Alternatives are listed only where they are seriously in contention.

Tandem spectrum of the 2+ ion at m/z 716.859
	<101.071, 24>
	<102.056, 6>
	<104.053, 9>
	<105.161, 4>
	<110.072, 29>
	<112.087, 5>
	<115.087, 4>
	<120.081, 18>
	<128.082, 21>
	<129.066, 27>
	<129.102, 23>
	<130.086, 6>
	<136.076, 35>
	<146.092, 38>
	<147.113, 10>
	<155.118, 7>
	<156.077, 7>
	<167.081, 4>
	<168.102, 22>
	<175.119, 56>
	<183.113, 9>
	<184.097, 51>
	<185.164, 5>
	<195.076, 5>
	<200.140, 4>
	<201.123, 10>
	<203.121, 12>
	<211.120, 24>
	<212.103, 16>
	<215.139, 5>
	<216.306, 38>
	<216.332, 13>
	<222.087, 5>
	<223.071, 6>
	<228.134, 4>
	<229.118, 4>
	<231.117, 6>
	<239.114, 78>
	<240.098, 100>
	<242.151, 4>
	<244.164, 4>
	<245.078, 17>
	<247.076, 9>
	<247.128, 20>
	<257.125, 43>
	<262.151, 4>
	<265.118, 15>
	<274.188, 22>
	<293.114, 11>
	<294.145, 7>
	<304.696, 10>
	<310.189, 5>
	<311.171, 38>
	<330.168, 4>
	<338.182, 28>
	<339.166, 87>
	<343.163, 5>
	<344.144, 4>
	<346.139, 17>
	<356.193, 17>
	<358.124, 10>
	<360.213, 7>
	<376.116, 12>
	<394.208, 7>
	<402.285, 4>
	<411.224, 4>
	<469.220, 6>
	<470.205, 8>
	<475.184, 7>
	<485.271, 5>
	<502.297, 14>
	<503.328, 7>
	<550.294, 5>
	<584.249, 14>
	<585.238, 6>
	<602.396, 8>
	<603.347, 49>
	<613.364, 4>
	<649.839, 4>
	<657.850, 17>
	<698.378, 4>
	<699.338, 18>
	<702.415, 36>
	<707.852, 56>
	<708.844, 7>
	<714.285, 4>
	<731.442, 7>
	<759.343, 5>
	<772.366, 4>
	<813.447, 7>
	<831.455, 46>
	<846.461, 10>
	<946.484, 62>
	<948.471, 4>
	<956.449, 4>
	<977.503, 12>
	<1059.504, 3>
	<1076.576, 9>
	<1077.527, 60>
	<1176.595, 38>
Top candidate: QQVMDEVTK[Succinyl]VR - confident, 99%
Chemical formula: C59H101N17O22S | Matched intensity: 57% | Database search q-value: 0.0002 | Species: Mus musculus
Fragment matches:
| m/z | ion |
|---|---|
| 175.119 | y1 +R |
| 274.188 | y2 +V |
| 502.297 | y3 +K[Succinyl] |
| 603.347 | y4 +T |
| 702.415 | y5 +V |
| 831.455 | y6 +E |
| 946.484 | y7 +D |
| 1077.527 | y8 +M |
| 1176.595 | y9 +V |
| 257.125 | b2 +QQ |
| 356.193 | b3 +V |
| 485.271 | y3-NH3 |
| 813.447 | y6-H2O |
| 239.114 | b2-H2O |
| 240.098 | b2-NH3 |
| 338.182 | b3-H2O |
| 339.166 | b3-NH3 |
| 469.220 | b4-H2O |
| 470.205 | b4-NH3 |
| 584.249 | b5-H2O |
| 585.238 | b5-NH3 |
| 101.071 | a1 |
| 707.852 | prec-H2O++ |
| 183.113 | int VT-H2O |
| 200.140 | int QV-CO |
| 201.123 | int VT |
| 203.121 | int VM-CO |
| 228.134 | int QV |
| 229.118 | int EV |
| 231.117 | int VM |
| 245.078 | int DE |
| 247.076 | int MD |
| 330.168 | int TK[Succinyl] |
| 344.144 | int DEV |
| 376.116 | int MDE |
| 475.184 | int VMDE |
| 102.056 | immonium E |
| 104.053 | immonium M |
| 112.087 | immonium R-NH3 |

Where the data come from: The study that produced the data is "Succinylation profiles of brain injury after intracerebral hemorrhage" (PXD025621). The origin of the sample is Mus musculus. Sample details: strain: C57BL/6; material: brain tissue; treatment: sham (saline injection); time: 3 days after surgery; extract: succinyllysine-enriched peptides. Proteolysis: trypsin. Spectra were acquired by HCD fragmentation; the instrument was Q Exactive HF.